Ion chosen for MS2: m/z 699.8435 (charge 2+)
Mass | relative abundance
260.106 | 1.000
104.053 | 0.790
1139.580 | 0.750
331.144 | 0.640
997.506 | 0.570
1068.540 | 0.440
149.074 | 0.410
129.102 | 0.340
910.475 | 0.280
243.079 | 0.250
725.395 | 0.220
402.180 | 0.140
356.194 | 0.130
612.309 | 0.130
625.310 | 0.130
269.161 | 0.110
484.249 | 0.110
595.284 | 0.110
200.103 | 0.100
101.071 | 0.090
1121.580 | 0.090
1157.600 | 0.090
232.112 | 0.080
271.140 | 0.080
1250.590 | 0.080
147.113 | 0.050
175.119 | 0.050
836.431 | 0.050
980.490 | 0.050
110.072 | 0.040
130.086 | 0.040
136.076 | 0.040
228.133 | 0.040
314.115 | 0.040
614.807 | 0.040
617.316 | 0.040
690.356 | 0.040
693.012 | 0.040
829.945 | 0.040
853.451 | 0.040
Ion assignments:
  101.071 immonium Q
  104.053 immonium M
  110.072 immonium H
  200.103 int. QA
  232.112 a2
  243.079 b2-NH3
  260.106 b2
  269.161 y2
  271.140 int. QAA
  314.115 b3-NH3
  331.144 b3
  356.194 y3
  402.180 b4
  484.249 y4
  595.284 y5-NH3
  612.309 y5
  725.395 y6
  836.431 y7-NH3
  853.451 y7
  910.475 y8
  997.506 y9
  1068.540 y10
  1139.580 y11
Match: MQAASGQLQQSHL
Estimated confidence: 99%
Formula: C57H95N19O20S; Monoisotopic mass: 1397.6721 Da; Intensity explained: 79%; Bond coverage: 10 of 12; Measured neutral mass: 1397.672 Da; Order not fixed by the main ion series: M1-Q2, H12-L13

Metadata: Peptides were produced with trypsin as the protease. Analysis was carried out on Q Exactive.